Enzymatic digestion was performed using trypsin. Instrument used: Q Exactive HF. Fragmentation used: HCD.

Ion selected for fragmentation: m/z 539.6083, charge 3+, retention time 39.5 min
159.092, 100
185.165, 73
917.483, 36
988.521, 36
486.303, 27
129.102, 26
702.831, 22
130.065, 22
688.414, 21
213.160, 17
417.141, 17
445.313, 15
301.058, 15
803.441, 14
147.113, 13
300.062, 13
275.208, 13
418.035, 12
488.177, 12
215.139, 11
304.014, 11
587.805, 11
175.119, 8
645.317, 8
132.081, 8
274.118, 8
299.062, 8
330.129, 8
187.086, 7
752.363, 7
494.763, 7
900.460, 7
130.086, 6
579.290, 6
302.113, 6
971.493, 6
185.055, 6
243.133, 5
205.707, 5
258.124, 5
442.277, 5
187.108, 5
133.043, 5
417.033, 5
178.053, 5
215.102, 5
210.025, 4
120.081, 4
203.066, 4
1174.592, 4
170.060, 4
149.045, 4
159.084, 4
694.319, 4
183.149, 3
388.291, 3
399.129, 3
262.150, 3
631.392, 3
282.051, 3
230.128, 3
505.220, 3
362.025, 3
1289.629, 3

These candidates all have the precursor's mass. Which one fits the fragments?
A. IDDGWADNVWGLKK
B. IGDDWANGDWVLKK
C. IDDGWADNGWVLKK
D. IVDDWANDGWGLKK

Option D, IVDDWANDGWGLKK.

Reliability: near certain
Explained peaks:
129.102	y1-H2O
130.086	y1-NH3
147.113	y1
159.092	immonium W
185.165	a2
187.108	VD-CO internal
213.160	b2
215.102	VD internal
230.128	WA-CO internal
258.124	WA internal
274.118	DW-CO internal
275.208	y2
302.113	DW internal
330.129	VDD internal
388.291	y3
417.141	DDW internal
445.313	y4
488.177	DDWA internal
494.763	y9^2
579.290	y10-NH3^2
587.805	y10^2
631.392	y5
645.317	y11^2
688.414	y6
694.319	y12-NH3^2
702.831	y12^2
752.363	y13^2
803.441	y7
900.460	y8-NH3
917.483	y8
971.493	y9-NH3
988.521	y9
1174.592	y10
1289.629	y11